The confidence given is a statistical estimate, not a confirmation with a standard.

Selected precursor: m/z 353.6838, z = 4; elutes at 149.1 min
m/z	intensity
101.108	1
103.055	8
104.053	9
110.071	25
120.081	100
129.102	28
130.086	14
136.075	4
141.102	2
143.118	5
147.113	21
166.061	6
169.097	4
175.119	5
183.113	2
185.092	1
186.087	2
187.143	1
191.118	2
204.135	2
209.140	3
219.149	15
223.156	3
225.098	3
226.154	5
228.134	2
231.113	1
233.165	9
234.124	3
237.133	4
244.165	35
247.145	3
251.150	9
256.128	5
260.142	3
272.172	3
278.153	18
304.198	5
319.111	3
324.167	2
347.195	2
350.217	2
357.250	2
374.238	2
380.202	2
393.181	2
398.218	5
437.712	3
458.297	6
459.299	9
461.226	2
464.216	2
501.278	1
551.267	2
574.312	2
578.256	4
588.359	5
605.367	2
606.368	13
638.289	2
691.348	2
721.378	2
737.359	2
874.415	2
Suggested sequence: FIHVSHLNADMK, almost certain
Molecular formula: C63H98N18O17S; Mass error: -1.2 ppm; Protein's organism: Callithrix jacchus; Precursor neutral mass: 1410.706 Da
Peak labels: 101.108 immonium K, 104.053 immonium M, 110.071 immonium H, 120.081 immonium F, 129.102 y1-H2O, 130.086 y1-NH3, 147.113 y1, 186.087 int NA, 209.140 int HV-CO, 223.156 int IH-CO, 225.098 int SH, 228.134 int LN, 233.165 a2, 237.133 int HV, 251.150 int IH, 260.142 y2-H2O, 278.153 y2, 324.167 int HVS, 350.217 int IHV, 393.181 y3, 398.218 b3, 461.226 int HVSH, 464.216 y4, 578.256 y5, 691.348 y6, 721.378 b6

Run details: The study's record names Callithrix jacchus and Mus musculus. Sample details: health: normal; time: adult; extract: postsynaptic density fraction. Proteins were digested with trypsin. The measurements used Q Exactive HF-X as the mass spectrometer and HCD for fragmentation.